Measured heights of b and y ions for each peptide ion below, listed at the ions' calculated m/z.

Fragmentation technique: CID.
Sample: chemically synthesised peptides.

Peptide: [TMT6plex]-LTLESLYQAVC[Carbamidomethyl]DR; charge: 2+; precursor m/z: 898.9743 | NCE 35
290.146[1] [y2]
343.254[36] [b1]
444.302[35] [b2]
450.177[16] [y3]
549.245[16] [y4]
556.264[4] [y9 2+]
557.386[34] [b3]
620.282[30] [y5]
686.429[88] [b4]
748.341[26] [y6]
773.461[42] [b5]
886.545[45] [b6]
911.404[46] [y7]
1024.488[26] [y8]
1049.608[38] [b7]
1111.520[100] [y9]
1177.667[40] [b8]
1240.563[65] [y10]
1248.704[29] [b9]
1347.772[34] [b10]
1353.647[44] [y11]
1454.694[95] [y12]
1507.803[6] [b11]
1622.830[68] [b12]

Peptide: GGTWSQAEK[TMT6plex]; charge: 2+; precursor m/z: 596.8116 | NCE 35
216.098[1] [b3]
352.711[2] [y4 2+]
376.276[55] [y1]
396.227[3] [y5 2+]
402.177[7] [b4]
489.209[37] [b5]
505.318[73] [y2]
539.790[11] [y7 2+]
568.301[9] [y8 2+]
576.355[100] [y3]
617.268[14] [b6]
688.305[26] [b7]
704.414[35] [y4]
791.446[52] [y5]
817.348[17] [b8]
977.525[1] [y6]

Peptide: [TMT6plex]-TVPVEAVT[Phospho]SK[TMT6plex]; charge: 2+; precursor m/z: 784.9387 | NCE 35
331.218[17] [b1]
376.276[29] [y1]
430.286[100] [b2]
463.308[66] [y2]
472.239[2] [y6 2+]
521.773[3] [y7 2+]
527.339[3] [b3]
570.299[4] [y8 2+]
626.407[10] [b4]
644.322[7] [y3]
743.390[8] [y4]
755.450[35] [b5]
814.427[12] [y5]
826.487[9] [b6]
925.556[17] [b7]
943.470[4] [y6]
1042.538[25] [y7]
1139.591[41] [y8]
1193.602[7] [b9]
1238.660[4] [y9]